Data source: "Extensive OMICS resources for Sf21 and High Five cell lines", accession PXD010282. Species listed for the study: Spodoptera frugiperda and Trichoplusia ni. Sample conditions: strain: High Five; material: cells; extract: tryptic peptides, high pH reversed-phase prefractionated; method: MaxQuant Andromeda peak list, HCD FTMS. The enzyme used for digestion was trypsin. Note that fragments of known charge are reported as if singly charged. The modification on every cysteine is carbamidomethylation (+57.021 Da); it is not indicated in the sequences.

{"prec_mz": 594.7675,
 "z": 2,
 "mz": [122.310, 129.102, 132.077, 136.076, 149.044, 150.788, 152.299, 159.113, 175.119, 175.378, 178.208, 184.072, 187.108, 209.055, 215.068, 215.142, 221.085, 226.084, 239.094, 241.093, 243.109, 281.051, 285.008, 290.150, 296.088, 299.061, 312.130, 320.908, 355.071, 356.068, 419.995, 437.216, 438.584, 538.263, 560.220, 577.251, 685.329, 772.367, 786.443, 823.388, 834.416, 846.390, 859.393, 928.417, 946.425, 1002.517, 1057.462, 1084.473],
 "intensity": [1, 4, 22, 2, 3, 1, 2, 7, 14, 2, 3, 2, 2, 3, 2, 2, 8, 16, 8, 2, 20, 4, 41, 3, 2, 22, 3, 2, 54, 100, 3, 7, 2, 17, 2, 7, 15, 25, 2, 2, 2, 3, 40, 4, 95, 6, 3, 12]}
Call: NQSSSFTFDR (confidence 99%)
Monoisotopic mass: 1187.5207 Da
Bonds covered: 8 of 9
Protein's organism: Trichoplusia ni
Residues the ladder does not order: N1-Q2
Annotation: y1 +R at 175.119, y2 +D at 290.150, y3 +F at 437.216, y4 +T at 538.263, y5 +F at 685.329, y6 +S at 772.367, y7 +S at 859.393, y8 +S at 946.425, b2 +NQ at 243.109, y8-H2O at 928.417, y9-NH3 at 1057.462, b2-NH3 at 226.084, b3-H2O at 312.130